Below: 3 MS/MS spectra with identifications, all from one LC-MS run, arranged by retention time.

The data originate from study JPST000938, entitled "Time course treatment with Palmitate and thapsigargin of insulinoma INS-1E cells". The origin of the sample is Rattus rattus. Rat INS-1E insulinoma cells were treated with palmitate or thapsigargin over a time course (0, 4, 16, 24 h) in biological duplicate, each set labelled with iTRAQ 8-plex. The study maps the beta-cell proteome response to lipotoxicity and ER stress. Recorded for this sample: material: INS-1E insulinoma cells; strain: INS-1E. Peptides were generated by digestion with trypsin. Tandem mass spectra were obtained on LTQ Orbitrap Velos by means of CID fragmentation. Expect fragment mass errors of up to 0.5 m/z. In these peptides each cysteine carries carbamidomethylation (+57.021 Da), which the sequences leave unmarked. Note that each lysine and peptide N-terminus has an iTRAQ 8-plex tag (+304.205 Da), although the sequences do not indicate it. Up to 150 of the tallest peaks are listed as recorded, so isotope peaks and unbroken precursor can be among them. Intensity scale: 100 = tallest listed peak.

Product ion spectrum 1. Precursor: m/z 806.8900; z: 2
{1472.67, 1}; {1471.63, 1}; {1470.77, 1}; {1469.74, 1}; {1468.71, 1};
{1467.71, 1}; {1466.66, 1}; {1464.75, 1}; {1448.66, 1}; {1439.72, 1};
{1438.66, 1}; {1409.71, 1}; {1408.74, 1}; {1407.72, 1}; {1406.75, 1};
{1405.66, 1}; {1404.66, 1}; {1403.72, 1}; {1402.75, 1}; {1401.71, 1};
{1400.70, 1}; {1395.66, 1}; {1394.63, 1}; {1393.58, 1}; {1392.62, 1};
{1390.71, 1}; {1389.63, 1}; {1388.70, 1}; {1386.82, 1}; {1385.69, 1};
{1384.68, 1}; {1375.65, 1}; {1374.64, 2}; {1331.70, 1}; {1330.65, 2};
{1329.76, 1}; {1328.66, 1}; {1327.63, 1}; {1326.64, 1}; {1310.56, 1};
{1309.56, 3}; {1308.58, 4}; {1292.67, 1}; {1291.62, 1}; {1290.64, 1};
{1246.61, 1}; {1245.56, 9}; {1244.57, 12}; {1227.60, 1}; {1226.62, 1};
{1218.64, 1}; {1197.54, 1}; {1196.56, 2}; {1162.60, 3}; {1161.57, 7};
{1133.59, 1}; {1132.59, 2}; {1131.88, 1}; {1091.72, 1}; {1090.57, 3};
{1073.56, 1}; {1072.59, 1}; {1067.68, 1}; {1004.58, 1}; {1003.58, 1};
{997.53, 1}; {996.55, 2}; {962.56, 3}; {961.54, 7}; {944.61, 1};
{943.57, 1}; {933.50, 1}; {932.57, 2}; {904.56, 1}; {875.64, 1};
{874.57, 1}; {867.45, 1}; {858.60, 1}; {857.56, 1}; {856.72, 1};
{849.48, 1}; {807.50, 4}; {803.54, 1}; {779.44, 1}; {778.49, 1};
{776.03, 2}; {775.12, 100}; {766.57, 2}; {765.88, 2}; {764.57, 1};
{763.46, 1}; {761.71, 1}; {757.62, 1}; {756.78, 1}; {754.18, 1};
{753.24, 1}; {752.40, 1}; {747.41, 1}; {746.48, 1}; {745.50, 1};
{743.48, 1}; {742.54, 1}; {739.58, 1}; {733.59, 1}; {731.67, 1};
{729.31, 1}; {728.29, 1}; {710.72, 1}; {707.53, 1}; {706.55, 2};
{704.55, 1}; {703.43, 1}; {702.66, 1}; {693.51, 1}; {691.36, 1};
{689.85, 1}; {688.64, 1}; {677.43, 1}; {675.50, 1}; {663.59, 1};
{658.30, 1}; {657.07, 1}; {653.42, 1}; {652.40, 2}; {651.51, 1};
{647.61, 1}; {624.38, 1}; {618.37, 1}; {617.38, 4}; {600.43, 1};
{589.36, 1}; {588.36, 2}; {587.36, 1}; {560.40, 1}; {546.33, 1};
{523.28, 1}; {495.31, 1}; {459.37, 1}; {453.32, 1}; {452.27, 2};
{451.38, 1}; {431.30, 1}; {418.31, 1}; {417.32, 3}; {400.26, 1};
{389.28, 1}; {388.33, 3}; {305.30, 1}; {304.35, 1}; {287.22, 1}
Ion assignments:
mz,ion
417.32,y3
617.38,y5
961.54,y8
1090.57,y9
1161.57,y10
996.55,b6
418.31,y3 13C
618.37,y5 13C
962.56,y8 13C
997.53,b6 13C
1091.72,y9 13C
1162.60,y10 13C
Putative peptide: M(ox)AESQEAELER
Confidence in the match: fairly confident
Precursor error: -3.9 ppm
Cleavages seen: 5 of 10

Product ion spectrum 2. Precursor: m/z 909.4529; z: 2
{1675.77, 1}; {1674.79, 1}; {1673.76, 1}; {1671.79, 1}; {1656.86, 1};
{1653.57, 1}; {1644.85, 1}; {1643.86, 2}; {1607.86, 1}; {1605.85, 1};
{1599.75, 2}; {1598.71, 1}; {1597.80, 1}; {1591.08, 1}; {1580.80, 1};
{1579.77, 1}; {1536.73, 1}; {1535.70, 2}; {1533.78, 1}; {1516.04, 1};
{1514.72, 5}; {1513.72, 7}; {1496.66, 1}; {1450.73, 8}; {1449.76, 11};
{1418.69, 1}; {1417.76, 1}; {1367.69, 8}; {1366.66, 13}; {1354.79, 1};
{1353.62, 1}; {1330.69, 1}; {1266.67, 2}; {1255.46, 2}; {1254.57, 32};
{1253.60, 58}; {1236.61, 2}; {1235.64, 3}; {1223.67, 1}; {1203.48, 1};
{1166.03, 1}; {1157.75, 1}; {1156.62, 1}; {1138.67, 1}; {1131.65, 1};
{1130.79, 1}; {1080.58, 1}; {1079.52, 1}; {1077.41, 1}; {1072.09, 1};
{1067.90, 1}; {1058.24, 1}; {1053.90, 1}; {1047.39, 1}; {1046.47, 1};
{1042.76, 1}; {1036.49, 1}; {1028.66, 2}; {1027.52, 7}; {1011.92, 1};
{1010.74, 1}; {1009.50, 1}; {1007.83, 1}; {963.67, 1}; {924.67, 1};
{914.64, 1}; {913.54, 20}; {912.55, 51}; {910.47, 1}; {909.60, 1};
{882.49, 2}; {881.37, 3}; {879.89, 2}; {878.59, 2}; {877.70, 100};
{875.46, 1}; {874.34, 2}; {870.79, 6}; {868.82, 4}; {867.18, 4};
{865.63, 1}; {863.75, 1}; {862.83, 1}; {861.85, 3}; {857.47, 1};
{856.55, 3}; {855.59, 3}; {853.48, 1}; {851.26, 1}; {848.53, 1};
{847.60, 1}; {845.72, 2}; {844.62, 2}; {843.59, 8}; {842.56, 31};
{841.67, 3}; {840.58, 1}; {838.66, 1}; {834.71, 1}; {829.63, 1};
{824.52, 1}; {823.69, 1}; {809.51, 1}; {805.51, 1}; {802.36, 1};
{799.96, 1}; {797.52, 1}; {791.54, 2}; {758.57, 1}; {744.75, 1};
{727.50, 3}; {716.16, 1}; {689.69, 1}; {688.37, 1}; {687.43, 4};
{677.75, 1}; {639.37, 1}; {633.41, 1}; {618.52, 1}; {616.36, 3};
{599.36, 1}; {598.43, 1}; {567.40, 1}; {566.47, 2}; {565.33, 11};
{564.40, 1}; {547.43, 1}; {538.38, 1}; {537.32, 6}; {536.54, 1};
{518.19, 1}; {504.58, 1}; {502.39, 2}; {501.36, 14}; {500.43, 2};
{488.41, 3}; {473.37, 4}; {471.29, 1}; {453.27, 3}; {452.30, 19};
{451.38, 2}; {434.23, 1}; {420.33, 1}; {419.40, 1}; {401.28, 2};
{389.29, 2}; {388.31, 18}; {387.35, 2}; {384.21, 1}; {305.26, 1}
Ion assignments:
mz,ion
488.41,y4
616.36,y5
687.43,y6
855.59,y8
912.55,y9
1027.52,y10
1253.60,y12
1366.66,y13
452.30,b1
565.33,b2
791.54,b4
1643.86,b13
1235.64,y12-H2O
537.32,a2
453.27,b1 13C
566.47,b2 13C
688.37,y6 13C
913.54,y9 13C
1028.66,y10 13C
1254.57,y12 13C
1367.69,y13 13C
1644.85,b13 13C
Putative peptide: M(ox)IPEDGPAAQSPER
Confidence in the match: confident
Precursor error: -1.1 ppm
Cleavages seen: 9 of 13

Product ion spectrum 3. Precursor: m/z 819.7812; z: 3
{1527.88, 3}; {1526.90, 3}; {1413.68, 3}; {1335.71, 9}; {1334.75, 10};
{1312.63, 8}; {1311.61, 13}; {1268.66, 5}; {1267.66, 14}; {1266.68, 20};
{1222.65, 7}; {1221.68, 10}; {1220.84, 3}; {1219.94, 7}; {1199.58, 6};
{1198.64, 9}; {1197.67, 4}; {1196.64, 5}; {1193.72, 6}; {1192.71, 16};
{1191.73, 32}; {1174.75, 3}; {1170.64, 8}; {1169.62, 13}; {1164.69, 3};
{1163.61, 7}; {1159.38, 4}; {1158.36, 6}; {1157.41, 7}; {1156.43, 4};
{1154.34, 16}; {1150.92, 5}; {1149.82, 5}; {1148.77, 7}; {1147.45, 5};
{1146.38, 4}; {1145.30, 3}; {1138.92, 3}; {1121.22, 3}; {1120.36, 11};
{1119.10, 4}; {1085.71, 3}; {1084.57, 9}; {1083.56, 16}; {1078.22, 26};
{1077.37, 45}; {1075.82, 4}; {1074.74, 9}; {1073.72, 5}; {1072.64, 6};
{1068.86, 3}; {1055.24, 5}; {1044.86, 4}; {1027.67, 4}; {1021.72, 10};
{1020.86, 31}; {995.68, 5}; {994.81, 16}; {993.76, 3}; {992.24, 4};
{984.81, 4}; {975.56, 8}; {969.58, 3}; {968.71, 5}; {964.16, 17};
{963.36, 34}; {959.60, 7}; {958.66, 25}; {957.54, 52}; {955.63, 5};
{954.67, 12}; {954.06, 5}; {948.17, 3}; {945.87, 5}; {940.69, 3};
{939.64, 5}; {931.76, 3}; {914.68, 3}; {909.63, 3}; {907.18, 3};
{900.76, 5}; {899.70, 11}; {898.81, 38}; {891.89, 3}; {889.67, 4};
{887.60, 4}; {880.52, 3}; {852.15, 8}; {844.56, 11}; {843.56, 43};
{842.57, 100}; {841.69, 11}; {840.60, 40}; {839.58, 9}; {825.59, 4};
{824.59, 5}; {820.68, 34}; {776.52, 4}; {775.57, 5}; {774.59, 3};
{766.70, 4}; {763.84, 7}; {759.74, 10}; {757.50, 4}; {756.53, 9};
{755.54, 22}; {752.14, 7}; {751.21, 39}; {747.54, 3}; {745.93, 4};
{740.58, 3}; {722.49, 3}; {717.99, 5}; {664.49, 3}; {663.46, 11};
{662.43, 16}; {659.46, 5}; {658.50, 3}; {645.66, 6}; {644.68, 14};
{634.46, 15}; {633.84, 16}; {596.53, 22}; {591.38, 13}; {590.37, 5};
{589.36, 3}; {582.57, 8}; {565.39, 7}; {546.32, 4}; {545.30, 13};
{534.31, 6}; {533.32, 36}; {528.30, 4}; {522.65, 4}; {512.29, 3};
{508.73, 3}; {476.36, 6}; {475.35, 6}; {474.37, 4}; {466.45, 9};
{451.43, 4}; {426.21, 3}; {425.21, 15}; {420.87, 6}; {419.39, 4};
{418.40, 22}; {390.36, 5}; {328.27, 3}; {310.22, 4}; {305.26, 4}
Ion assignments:
mz,ion
545.30,y5
658.50,y6
755.54,y7
842.57,y8
957.54,y9
1072.64,y10
1169.62,y11
1266.68,y12
633.84,y12^2+
1413.68,y13
1526.90,y14
898.81,y16^2+
963.36,y17^2+
1020.86,y18^2+
418.40,b1
533.32,b2
662.43,b3
775.57,b4
466.45,b5^2+
1191.73,b7
596.53,b7^2+
751.21,b10^2+
1027.67,b6-NH3
1174.75,b7-NH3
390.36,a1
634.46,a3
419.39,b1 13C
534.31,b2 13C
546.32,y5 13C
756.53,y7 13C
843.56,y8 13C
958.66,y9 13C
1073.72,y10 13C
1170.64,y11 13C
1192.71,b7 13C
1267.66,y12 13C
1527.88,y14 13C
Putative peptide: IDELRLFPPDDSPLPVSSR
Confidence in the match: confident
Precursor error: -0.0 ppm
Cleavages seen: 14 of 18